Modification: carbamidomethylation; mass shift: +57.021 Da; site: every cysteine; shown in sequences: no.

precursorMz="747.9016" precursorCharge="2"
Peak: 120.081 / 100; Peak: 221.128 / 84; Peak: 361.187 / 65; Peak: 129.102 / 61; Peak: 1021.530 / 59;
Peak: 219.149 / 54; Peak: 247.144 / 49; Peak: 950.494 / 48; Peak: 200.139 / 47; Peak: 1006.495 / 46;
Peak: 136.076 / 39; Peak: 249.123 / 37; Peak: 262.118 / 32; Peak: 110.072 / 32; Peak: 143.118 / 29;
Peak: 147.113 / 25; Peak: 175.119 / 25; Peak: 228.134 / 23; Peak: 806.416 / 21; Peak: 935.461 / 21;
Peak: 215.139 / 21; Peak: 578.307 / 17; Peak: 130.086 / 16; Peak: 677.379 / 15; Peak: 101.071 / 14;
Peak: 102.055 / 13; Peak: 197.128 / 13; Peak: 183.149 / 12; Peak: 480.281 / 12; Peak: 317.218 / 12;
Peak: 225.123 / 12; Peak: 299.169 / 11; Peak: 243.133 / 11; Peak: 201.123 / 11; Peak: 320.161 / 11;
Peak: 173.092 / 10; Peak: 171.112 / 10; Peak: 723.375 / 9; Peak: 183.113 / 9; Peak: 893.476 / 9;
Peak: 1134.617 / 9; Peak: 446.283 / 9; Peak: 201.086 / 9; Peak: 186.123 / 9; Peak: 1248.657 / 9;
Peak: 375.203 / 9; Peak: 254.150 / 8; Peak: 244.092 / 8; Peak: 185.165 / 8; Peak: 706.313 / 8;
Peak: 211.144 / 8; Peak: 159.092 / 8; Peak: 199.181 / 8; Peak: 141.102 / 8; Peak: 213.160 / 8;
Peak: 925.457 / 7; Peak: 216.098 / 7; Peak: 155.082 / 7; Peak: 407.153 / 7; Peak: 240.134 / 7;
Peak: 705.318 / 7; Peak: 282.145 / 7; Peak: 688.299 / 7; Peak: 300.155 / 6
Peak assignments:
147.113 → y1 +K
317.218 → y3 +AV
480.281 → y4 +Y
893.476 → y8
950.494 → y9 +G
1021.530 → y10 +A
1134.617 → y11 +I
1248.657 → y12 +N
247.144 → b2 +VF
361.187 → b3 +N
129.102 → y1-H2O
130.086 → y1-NH3
219.149 → a2
228.134 → int. GGI
299.169 → int. NIA
375.203 → int. FNI
407.153 → int. NEY
102.055 → imm(E)
120.081 → imm(F)
136.076 → imm(Y)
Rank 1: VFNIAGGINEYAVK, 0.99
Error: +0.5 ppm
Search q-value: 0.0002
Measured neutral mass: 1493.789 Da
Order taken from the database: V1-F2, G7-E10, A12-V13

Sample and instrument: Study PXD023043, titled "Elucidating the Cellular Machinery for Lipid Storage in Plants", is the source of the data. The sample analysed here came from Nicotiana benthamiana. The sample: material: leaf GFP affinity capture eluate; extract: GFP-Trap pull-down, in-gel trypsin digest. The digest was prepared with trypsin. The instrument was Q Exactive.